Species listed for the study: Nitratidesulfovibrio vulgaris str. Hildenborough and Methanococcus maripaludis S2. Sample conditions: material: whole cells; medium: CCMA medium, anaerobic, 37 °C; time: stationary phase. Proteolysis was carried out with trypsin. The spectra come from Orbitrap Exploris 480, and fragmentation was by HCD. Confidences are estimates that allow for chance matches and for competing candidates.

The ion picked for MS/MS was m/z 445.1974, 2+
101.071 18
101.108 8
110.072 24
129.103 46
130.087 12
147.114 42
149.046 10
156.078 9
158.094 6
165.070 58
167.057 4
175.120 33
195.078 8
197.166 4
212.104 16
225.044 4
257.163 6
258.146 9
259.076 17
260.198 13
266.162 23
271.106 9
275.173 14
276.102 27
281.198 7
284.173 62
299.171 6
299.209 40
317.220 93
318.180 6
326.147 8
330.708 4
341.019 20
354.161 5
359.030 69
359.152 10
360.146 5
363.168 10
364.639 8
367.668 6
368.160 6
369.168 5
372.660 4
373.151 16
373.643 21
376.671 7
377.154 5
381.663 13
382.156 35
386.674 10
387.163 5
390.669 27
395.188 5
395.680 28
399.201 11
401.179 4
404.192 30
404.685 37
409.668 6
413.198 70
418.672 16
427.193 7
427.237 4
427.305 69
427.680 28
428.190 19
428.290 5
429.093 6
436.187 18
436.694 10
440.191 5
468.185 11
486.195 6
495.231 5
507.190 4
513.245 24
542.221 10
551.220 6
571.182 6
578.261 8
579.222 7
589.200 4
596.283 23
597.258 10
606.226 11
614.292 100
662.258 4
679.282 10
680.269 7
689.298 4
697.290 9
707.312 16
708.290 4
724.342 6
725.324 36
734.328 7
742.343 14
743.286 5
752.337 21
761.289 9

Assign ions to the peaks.
- y1 +K, 147.114
- y2 +H, 284.173
- y3 +D, 399.201
- y4 +N, 513.245
- y5 +T, 614.292
- y6 +Q, 742.343
- b2 +M(ox)Q, 276.102
- b3 +T, 377.154
- b5 +ND, 606.226
- b6 +H, 743.286
- y1-H2O, 129.103
- y1-NH3, 130.087
- y2-H2O, 266.162
- y4-H2O, 495.231
- y5-H2O, 596.283
- y5-NH3, 597.258
- y6-H2O, 724.342
- y6-NH3, 725.324
- y6-NH3++, 363.168
- b2-CH4SO, 212.104
- b2-NH3, 259.076
- b4-CH4SO, 427.193
- b5-CH4SO, 542.221
- b5-NH3, 589.200
- b6-CH4SO, 679.282
- parent-CH4SO++, 413.198
- parent-H2O++, 436.187
- TNDH internal, 468.185
- imm(Q), 101.071
- imm(K), 101.108
- imm(H), 110.072

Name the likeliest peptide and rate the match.
1. M(ox)QTNDHK (99%)

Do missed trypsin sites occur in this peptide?
Count: 0.

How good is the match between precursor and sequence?
Since the calculated m/z is 445.1953, the error works out to +4.8 ppm.

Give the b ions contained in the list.
b2, b3, b5 and b6.